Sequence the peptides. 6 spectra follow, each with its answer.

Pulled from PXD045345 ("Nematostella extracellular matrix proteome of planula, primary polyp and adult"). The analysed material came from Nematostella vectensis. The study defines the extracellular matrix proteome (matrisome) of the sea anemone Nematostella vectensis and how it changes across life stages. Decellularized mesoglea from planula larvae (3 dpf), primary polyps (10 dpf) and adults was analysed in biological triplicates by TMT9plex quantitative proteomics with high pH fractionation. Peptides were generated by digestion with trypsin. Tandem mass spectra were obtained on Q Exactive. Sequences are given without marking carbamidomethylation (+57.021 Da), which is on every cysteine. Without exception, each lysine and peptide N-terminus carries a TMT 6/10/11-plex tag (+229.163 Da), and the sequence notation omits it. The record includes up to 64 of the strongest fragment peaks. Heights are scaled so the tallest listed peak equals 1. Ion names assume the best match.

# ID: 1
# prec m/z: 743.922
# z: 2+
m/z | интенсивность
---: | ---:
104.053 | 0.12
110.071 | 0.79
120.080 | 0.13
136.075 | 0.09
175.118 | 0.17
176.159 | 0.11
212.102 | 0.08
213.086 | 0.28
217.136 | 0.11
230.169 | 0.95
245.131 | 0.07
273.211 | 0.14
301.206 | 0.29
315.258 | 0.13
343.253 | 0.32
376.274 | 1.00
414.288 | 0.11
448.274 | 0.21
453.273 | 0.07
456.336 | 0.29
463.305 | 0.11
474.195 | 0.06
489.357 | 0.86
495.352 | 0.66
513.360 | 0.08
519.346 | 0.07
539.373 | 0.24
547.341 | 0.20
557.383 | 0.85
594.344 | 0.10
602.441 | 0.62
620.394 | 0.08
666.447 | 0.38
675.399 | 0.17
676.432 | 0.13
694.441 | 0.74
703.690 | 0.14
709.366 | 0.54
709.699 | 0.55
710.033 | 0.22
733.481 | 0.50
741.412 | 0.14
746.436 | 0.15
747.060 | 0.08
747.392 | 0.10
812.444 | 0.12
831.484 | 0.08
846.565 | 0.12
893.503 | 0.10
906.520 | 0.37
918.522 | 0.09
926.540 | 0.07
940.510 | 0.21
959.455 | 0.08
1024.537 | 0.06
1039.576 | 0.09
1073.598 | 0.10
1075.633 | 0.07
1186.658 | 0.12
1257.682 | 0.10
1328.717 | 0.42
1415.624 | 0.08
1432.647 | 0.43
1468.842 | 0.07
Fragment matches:
y1	376.274
y2	463.305
y3	594.344
y4	741.412
y5	812.444
y6	940.510
y7	1039.576
b1	301.206
b2	448.274
b3	547.341
b4	675.399
b5	746.436
b6	893.503
b7	1024.537
a1	273.211
a3	519.346
immonium M	104.053
immonium F	120.080
cleaved tag	230.169
Suggested sequence: AFVQAFMSK
Probability correct: 0.90
Not ruled out: n/a
Elemental formula: C64[13C]8H113N13[15N]2O16S
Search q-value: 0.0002
Precursor neutral mass: 1485.829 Da

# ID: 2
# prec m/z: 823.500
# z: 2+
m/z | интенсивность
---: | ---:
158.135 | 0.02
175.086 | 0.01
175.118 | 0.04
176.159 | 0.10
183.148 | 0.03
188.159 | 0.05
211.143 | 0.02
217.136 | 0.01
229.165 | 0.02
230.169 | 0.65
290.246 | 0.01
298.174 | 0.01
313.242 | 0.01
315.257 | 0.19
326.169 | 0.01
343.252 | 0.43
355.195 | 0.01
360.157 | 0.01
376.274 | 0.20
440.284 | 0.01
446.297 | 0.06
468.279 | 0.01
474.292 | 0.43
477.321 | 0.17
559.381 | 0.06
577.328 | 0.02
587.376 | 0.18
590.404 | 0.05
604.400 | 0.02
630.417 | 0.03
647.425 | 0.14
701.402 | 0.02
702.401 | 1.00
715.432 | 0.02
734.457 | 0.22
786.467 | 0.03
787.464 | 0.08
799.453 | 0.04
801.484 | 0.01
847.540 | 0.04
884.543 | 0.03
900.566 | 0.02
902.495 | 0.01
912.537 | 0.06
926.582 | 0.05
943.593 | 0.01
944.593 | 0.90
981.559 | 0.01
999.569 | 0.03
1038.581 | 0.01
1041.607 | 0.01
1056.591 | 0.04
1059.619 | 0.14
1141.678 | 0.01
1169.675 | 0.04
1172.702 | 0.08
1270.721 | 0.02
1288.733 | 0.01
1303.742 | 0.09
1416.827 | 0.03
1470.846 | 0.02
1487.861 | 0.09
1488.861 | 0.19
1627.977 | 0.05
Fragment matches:
y1	376.274
y2	477.321
y3	590.404
y4	647.425
y5	734.457
y6	847.540
y7	944.593
y8	1059.619
y9	1172.702
y10	1303.742
b1	343.252
b2	474.292
b3	587.376
b4	702.401
b5	799.453
b6	912.537
b7	999.569
b8	1056.591
b9	1169.675
b10	1270.721
y7-H2O	926.582
y8-H2O	1041.607
b7-H2O	981.559
b8-H2O	1038.581
a1	315.257
a2	446.297
a3	559.381
a6	884.543
a9	1141.678
internal PI-CO	183.148
internal PI	211.143
internal PIS	298.174
internal IDP	326.169
internal PISG	355.195
internal MID	360.157
internal PISGL	468.279
cleaved tag	230.169
Suggested sequence: LMIDPISGLTK
Probability correct: 0.99
Not ruled out: n/a
Elemental formula: C69[13C]8H134N14[15N]2O20S
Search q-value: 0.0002
Precursor neutral mass: 1644.985 Da

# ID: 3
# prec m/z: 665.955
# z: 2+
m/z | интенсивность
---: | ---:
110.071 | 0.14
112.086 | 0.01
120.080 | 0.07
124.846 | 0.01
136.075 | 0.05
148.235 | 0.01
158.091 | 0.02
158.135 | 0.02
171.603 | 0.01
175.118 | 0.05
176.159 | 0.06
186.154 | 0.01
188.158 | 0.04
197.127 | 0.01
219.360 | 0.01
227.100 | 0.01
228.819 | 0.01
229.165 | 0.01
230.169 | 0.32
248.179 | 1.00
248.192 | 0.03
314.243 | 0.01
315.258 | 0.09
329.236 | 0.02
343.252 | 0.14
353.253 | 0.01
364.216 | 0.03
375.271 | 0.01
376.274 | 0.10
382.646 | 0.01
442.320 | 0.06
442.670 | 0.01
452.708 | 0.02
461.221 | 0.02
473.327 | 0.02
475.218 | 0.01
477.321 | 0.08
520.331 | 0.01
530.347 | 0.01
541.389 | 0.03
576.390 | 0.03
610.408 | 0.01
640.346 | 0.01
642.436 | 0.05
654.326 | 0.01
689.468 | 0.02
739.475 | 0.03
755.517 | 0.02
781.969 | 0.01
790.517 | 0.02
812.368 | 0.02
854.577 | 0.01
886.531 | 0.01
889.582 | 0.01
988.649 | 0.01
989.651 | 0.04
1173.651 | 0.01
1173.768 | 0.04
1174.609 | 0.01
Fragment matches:
y1	376.274
y2	477.321
y3	576.390
y4	689.468
y5	790.517
y6	889.582
y7	988.649
b1	343.252
b2	442.320
b3	541.389
b4	642.436
b5	755.517
b6	854.577
a1	315.258
cleaved tag	230.169
Suggested sequence: IVVTLVTK
Probability correct: 0.99
Not ruled out: n/a
Elemental formula: C57[13C]8H117N11[15N]2O15
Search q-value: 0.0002
Precursor neutral mass: 1329.895 Da

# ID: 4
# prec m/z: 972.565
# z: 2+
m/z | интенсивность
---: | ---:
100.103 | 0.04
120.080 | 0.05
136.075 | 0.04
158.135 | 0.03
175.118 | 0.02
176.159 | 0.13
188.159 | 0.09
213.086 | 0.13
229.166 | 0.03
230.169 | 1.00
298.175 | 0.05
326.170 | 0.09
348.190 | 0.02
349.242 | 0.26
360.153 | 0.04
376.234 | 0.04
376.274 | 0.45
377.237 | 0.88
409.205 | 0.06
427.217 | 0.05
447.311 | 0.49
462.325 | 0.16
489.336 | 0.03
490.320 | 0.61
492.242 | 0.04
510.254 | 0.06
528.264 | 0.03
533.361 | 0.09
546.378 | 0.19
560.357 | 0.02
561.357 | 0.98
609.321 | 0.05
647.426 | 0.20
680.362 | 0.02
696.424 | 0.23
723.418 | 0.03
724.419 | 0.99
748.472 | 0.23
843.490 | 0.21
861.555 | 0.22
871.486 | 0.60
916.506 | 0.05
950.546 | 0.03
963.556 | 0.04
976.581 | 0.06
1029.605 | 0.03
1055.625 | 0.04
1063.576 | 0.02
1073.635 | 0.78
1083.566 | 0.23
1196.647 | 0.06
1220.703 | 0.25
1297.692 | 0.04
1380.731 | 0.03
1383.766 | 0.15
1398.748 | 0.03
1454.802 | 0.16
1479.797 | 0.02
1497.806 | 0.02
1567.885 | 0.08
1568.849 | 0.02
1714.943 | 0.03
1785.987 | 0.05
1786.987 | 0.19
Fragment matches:
y1	376.274
y2	447.311
y3	546.378
y4	647.426
y5	748.472
y6	861.555
y7	976.581
y8	1073.635
y9	1220.703
y10	1383.766
y11	1454.802
y12	1567.885
b1	377.237
b2	490.320
b3	561.357
b4	724.419
b5	871.486
b7	1083.566
b8	1196.647
b9	1297.692
b10	1398.748
b11	1497.806
b12	1568.849
y8-H2O	1055.625
b10-H2O	1380.731
b11-H2O	1479.797
a1	349.242
a2	462.325
a3	533.361
a4	696.424
a5	843.490
precursor-H2O 2+	963.556
internal PD	213.086
internal PDI	326.170
internal IAY	348.190
internal FPD	360.153
internal PDIT	427.217
internal PDITT	528.264
immonium F	120.080
immonium Y	136.075
cleaved tag	230.169
Suggested sequence: FIAYFPDITTVAK
Probability correct: 0.99
Not ruled out: n/a
Elemental formula: C89[13C]8H148N16[15N]2O23
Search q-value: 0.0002
Precursor neutral mass: 1943.115 Da

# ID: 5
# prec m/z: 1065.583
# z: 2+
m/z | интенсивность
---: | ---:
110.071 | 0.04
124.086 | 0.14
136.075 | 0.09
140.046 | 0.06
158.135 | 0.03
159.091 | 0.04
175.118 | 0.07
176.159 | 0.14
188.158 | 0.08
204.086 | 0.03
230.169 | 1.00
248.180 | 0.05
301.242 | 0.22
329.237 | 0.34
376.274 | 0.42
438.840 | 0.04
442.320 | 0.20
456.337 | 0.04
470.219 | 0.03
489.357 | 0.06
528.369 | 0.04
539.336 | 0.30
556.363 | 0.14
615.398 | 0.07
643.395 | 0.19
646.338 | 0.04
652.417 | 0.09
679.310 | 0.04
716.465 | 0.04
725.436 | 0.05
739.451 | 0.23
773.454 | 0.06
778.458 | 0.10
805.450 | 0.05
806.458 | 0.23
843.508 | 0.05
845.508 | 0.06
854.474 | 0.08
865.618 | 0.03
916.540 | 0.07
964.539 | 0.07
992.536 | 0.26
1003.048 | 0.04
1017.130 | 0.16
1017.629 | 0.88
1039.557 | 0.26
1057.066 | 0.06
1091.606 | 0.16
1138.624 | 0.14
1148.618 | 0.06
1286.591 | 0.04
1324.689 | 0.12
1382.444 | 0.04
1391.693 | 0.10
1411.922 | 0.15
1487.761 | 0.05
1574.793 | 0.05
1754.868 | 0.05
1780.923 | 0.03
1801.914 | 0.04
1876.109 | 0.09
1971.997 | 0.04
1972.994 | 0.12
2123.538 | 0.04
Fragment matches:
y1	376.274
y2	539.336
y3	652.417
y4	739.451
y5	854.474
y7	1039.557
y8	1138.624
y9	1324.689
y10	1487.761
y11	1574.793
y13	1801.914
b1	329.237
b2	442.320
b3	556.363
b4	643.395
b5	806.458
b6	992.536
b7	1091.606
b8	1148.618
b10	1391.693
b13	1754.868
a1	301.242
a3	528.369
a4	615.398
a5	778.458
a6	964.539
precursor-NH3 2+	1057.066
immonium Y	136.075
immonium W	159.091
cleaved tag	230.169
Suggested sequence: VLNSYWVGQDSIYK
Probability correct: 0.99
Not ruled out: n/a
Elemental formula: C94[13C]8H154N20[15N]2O27
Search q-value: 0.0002
Precursor neutral mass: 2129.151 Da

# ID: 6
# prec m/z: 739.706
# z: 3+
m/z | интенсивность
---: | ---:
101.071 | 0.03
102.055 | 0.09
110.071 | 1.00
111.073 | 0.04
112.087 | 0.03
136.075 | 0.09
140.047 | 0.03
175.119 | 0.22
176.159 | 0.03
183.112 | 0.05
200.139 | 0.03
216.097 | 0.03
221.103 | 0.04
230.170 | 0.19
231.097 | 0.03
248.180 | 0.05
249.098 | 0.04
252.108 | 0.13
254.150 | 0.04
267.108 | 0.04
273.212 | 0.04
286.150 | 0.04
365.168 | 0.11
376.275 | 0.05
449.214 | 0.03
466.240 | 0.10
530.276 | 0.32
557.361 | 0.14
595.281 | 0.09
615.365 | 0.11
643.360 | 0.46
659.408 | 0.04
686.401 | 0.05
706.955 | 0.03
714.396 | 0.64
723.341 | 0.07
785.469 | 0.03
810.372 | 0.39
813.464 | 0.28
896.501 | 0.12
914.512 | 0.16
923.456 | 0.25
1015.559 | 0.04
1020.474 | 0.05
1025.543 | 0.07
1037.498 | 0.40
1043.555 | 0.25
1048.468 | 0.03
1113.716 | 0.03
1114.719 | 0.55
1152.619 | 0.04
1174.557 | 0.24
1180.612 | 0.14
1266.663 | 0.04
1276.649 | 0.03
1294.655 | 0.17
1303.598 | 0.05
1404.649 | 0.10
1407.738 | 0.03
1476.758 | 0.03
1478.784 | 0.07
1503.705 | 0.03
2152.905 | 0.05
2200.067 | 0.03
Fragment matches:
y1	175.119
y3	466.240
y4	595.281
y5	723.341
y6	810.372
y7	923.456
y8	1037.498
y9	1174.557
y10	1303.598
y11	1404.649
y12	1503.705
b3	530.276
b4	643.360
b5	714.396
b6	813.464
b7	914.512
b8	1043.555
b9	1180.612
b10	1294.655
b11	1407.738
y2-NH3	286.150
y3-NH3	449.214
y8-NH3	1020.474
b7-H2O	896.501
b8-H2O	1025.543
b10-H2O	1276.649
b12-H2O	1476.758
a4	615.365
a5	686.401
a6	785.469
a8	1015.559
a9	1152.619
a10	1266.663
internal SQ	216.097
internal TE	231.097
internal EH-H2O	249.098
internal HN	252.108
internal EH	267.108
immonium Q	101.071
immonium E	102.055
immonium H	110.071
immonium R-NH3	112.087
immonium Y	136.075
cleaved tag	230.170
immonium H isotope	111.073
Suggested sequence: EGNIAVTEHNISQEYQR
Probability correct: 0.99
Not ruled out: n/a
Elemental formula: C91[13C]4H150N27[15N]O33
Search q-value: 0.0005
Precursor neutral mass: 2216.096 Da